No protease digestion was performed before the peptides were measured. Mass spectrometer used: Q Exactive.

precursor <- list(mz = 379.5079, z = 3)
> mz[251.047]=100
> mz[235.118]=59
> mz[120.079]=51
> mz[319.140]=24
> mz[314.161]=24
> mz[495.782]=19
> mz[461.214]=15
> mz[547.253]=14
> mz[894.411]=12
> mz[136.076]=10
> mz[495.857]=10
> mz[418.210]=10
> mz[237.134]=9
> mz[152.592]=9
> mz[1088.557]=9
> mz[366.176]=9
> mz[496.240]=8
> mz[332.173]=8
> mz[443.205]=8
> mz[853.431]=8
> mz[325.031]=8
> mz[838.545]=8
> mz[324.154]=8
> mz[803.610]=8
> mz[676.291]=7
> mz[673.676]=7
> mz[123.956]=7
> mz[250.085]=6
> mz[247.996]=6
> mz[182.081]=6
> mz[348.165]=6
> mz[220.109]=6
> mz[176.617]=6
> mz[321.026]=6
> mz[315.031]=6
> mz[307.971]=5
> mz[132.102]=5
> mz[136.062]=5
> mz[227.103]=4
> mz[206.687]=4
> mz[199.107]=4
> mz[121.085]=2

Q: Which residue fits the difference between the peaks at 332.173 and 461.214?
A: gap=129.041; residue=glutamate (E); residue mass=129.043

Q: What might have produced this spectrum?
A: HPPEEEVHY
Probability correct: 99%

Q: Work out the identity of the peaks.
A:
| m/z | ion |
|---|---|
| 182.08 | y1 |
| 319.14 | y2 |
| 418.21 | y3 |
| 547.25 | y4 |
| 676.29 | y5 |
| 235.12 | b2 |
| 332.17 | b3 |
| 461.21 | b4 |
| 314.16 | b3-H2O |
| 443.21 | b4-H2O |
| 324.15 | int(PPE) |
| 348.17 | int(EVH-H2O) |
| 366.18 | int(EVH) |
| 136.08 | Y immonium |

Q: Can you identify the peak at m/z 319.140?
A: The peak at m/z 319.140 comes from y2, that is, the last 2 residues (HY), charge 1+.